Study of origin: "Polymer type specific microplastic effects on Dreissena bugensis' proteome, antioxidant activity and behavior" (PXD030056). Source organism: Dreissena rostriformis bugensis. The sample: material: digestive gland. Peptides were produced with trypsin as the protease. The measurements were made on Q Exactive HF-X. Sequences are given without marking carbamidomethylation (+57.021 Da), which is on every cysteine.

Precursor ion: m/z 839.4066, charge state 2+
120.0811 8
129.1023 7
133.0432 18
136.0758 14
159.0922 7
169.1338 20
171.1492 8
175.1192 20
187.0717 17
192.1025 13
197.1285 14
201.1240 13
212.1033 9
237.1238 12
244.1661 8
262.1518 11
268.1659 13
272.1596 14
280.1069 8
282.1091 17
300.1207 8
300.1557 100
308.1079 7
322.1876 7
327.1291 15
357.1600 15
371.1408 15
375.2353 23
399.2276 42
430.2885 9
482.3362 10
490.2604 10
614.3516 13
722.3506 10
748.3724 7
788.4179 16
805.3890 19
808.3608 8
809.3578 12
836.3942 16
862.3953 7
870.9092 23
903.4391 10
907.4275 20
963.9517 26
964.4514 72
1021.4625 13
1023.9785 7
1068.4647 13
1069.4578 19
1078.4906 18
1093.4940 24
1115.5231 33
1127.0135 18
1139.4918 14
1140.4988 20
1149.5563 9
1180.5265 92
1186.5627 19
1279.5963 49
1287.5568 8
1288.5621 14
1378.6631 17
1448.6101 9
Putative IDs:
* DAIVVSEGANTMDISR, probability 99%
Mods: none
Chemical formula: C68H116N20O27S
Calculated mass: 1676.8039 Da
Intensity explained: 47%
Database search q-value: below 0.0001
Order taken from the database: D1-A2, T11-M12
Interpreted peaks:
175.1192  y1+
187.0717  b2+
201.1240  internal IS
262.1518  y2+
272.1596  a3+
300.1557  b3+
375.2353  y3+
399.2276  b4+
490.2604  y4+
722.3506  y6+
836.3942  y7+
907.4275  y8+
964.4514  y9+
1093.4940  y10+
1180.5265  y11+
1279.5963  y12+
1378.6631  y13+